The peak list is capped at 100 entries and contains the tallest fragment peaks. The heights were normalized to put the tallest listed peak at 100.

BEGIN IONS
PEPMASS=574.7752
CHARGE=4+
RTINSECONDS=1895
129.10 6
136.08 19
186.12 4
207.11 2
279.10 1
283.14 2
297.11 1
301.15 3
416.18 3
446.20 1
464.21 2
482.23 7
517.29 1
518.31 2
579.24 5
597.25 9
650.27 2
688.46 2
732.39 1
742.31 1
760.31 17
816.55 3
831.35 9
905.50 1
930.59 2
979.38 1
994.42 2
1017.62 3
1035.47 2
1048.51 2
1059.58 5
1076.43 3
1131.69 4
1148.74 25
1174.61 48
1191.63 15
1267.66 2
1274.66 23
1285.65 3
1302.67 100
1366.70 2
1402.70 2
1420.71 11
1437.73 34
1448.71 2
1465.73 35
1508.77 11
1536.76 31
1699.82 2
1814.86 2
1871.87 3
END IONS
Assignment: GPDGRLLRGHDQYAYDGKDY (prob. 90%)
Modifications: none | Monoisotopic mass: 2295.0669 Da | Explained intensity: 75% | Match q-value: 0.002 | From protein: HLA class I histocompatibility antigen, B alpha chain (HLA-B, P01889) | Organism: Homo sapiens | Residues whose order the peaks leave open: G1-H10, D19-Y20
What each peak is: b12 at 1302.67, b11 at 1174.61, b13 at 1465.73, a13 at 1437.73, b14 at 1536.76, immonium Y at 136.08, y6 at 760.31, a14 at 1508.77, y5 at 597.25, y7 at 831.35, y4 at 482.23, b10 at 1059.58, y5-H2O at 579.24, internal GK at 186.12, y7^2 at 416.18, b17 at 1871.87, internal DGK at 301.15, b12-NH3 at 1285.65, b16 at 1814.86, b13-NH3 at 1448.71, b15 at 1699.82, y8 at 994.42, y4-H2O at 464.21, y2-H2O at 279.10, b9-NH3 at 905.50, y6-H2O at 742.31, y2 at 297.11

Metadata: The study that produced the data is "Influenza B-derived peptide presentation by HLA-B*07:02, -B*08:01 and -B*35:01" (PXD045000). The sample material stems from Homo sapiens. Conditions of this sample: strain: C1R.B*07:02; material: B-lymphoblastoid cells; genotype: transfected with HLA-B*07:02; treatment: uninfected; extract: HLA class I peptides immunopurified with W6/32 antibody; fraction: pool 4. Enzyme field: none; sample not digested. MS instrument: Q Exactive.